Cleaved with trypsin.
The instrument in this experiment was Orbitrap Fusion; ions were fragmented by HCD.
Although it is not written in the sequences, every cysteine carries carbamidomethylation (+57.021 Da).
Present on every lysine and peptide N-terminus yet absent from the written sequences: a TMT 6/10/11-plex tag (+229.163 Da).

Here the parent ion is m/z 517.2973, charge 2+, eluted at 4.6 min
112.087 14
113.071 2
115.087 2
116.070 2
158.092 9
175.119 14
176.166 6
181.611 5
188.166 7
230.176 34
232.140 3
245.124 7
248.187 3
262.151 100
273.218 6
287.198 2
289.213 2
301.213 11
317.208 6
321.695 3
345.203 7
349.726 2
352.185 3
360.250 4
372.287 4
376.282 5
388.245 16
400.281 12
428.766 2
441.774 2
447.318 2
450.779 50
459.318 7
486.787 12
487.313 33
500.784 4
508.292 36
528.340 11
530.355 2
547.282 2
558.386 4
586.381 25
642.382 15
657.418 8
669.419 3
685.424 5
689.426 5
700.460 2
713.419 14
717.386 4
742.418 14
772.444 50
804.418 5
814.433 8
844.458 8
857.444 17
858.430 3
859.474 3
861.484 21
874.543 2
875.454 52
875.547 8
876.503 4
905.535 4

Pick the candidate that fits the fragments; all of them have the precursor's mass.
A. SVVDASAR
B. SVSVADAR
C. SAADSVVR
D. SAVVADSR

Best fit: D

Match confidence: 99%
Identified fragments:
175.12	y1
262.15	y2
547.28	y5
717.39	y7
317.21	b1
388.25	b2
487.31	b3
586.38	b4
657.42	b5
772.44	b6
859.47	b7
158.09	y1-NH3
245.12	y2-NH3
289.21	a1
360.25	a2
459.32	a3
558.39	a4
508.29	parent-H2O++
112.09	imm(R-NH3)